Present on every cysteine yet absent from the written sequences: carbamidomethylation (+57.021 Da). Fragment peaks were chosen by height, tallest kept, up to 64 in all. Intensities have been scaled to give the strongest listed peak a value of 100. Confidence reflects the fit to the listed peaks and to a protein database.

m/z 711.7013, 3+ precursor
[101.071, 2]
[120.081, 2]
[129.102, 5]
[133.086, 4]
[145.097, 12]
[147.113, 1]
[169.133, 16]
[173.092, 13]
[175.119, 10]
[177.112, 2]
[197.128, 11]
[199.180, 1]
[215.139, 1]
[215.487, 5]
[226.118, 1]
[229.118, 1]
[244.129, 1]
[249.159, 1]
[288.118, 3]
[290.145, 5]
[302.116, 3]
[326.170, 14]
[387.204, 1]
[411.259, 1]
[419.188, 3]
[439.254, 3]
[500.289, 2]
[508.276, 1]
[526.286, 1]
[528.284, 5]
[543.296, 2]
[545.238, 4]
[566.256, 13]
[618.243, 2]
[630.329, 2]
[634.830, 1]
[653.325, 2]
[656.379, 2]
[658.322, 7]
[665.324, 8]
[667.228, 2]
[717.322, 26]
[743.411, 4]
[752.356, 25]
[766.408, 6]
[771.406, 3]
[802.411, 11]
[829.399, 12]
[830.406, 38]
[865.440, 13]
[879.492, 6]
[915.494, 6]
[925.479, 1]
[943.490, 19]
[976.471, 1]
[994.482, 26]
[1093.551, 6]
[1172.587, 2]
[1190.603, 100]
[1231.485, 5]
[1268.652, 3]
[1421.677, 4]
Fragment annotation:
y1 +R: 175.119
y2 +D: 290.145
y3 +E: 419.188
y4 +F: 566.256
y5 +V: 665.324
y6 +S: 752.356
y7 +I: 865.440
y8 +E: 994.482
y9 +V: 1093.551
y10 +P: 1190.603
b2 +TA: 173.092
b3 +D: 288.118
b7: 717.322
b8 +I: 830.406
b9 +I: 943.490
b12 +PVE: 1268.652
b12 2+: 634.830
y8-H2O: 976.471
y10-H2O: 1172.587
y14-NH3 2+: 802.411
b7-CH4SO: 653.325
b8-CH4SO: 766.408
b9-CH4SO: 879.492
b9-H2O: 925.479
a2: 145.097
a9: 915.494
internal-PV-CO: 169.133
internal-PV: 197.128
internal-VE: 229.118
internal-DK: 244.129
internal-PGM[+15.9949]: 302.116
internal-PVE: 326.170
internal-IPVE: 439.254
internal-PVEIS: 526.286
internal-PGM[+15.9949]II: 528.284
imm(F): 120.081
Peptide: TADKPGM[+15.9949]IIPVEISVFEDR
Confidence in the match: very likely
Also possible: none
Calculated mass: 2132.0824 Da | Share of listed intensity explained: 84% | Bond coverage: 14 of 18 | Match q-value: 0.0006 | Observed mass: 2132.082 Da | Stretches of unproven order: T1-A2, K4-M7

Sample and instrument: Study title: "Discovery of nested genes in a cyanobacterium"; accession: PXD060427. Sample organism: Synechocystis sp. PCC 6803. enzyme=trypsin. For these measurements the instrument was Q Exactive HF. Multiply charged fragments may be listed at their singly charged m/z, since the data were charge-deconvoluted.